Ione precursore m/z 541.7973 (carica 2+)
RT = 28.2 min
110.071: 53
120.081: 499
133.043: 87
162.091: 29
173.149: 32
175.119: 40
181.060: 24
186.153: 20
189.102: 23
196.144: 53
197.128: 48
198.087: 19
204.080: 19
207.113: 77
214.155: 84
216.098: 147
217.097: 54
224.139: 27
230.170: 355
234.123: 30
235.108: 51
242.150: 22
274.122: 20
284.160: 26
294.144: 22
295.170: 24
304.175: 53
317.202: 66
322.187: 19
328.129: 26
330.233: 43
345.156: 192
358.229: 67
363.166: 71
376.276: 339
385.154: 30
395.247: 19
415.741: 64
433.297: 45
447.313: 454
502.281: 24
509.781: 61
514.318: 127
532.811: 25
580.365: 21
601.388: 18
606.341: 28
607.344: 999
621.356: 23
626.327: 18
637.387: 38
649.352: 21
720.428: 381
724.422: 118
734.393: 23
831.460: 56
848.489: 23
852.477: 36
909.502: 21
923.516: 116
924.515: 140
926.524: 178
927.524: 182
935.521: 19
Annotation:
y1	376.276
y2	447.313
y3	607.344
y4	720.428
y5	848.489
y6	935.521
b2	235.108
b3	363.166
y5-NH3	831.460
b2-H2O	217.097
b3-H2O	345.156
a2	207.113
int SQ-H2O	198.087
int QI-CO	214.155
int SQ	216.098
int QI	242.150
int IC[+57.0215]	274.122
F immonium	120.081
C(cam) immonium	133.043
intact tag	230.170
Proposed peptide: FSQIC[+57.0215]AK[+229.1629]
Reliability: firm
Alternatives: -
Chemical formula: C45[13C]4H80N11[15N]O13S | Calculated monoisotopic mass: 1081.5793 Da | Cleavages seen: 6 of 6 | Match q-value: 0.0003 | From protein: ATP synthase F(1) complex subunit epsilon, mitochondrial (Atp5f1e, P56382) | Protein positions: 15-21 | Precursor neutral mass: 1081.580 Da

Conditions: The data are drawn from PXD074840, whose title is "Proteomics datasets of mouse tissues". Sample species: Mus musculus. Recorded for this sample: strain: C57BL/6N; sex: male and female mixed in TMT set. The protein sample was treated with trypsin for digestion. Mass spectrometer Orbitrap Exploris 240, fragmentation HCD.